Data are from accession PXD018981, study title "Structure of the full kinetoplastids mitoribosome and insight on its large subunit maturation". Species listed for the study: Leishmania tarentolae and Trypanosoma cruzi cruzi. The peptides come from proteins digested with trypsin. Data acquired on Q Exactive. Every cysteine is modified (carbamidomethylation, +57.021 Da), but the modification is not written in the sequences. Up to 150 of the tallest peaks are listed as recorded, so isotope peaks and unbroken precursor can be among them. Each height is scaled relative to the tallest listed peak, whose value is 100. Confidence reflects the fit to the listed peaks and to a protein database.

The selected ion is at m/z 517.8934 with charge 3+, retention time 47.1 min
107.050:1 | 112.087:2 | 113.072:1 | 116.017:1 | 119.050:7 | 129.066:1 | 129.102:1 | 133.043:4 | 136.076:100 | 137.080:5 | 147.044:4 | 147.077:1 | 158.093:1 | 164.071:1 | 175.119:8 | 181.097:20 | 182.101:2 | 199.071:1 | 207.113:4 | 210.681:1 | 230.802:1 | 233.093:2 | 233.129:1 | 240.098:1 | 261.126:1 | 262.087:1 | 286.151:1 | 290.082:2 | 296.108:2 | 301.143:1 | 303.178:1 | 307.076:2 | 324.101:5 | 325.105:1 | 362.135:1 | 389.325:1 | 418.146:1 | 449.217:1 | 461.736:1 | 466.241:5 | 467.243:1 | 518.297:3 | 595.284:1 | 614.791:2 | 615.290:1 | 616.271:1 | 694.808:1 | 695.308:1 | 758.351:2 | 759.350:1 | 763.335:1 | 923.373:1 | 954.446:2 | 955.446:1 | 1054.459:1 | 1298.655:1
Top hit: YCEQGRYEYQR
P(correct): 99%
Other candidates: none close
Modified residues: only the fixed ones
Elemental formula: C66H94N20O22S
Theoretical neutral mass: 1550.6572 Da
Mass error: +0.7 ppm
Bond coverage: 7 of 10
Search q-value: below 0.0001
Neutral mass: 1550.658 Da
Peak labels: 175.119 y1; 303.178 y2; 466.241 y3; 595.284 y4; 758.351 y5; 614.791 y9^2; 694.808 y10^2; 324.101 b2; 158.093 y1-NH3; 286.151 y2-NH3; 449.217 y3-NH3; 954.446 y7-NH3; 296.108 a2; 262.087 internal-CE-CO; 290.082 internal-CE; 112.087 imm(R-NH3); 133.043 imm(C(cam)); 136.076 imm(Y); 137.080 imm(Y) iso1; 325.105 b2 iso1; 467.243 y3 iso1; 615.290 y9^2 iso1; 695.308 y10^2 iso1; 759.350 y5 iso1; 955.446 y7-NH3 iso1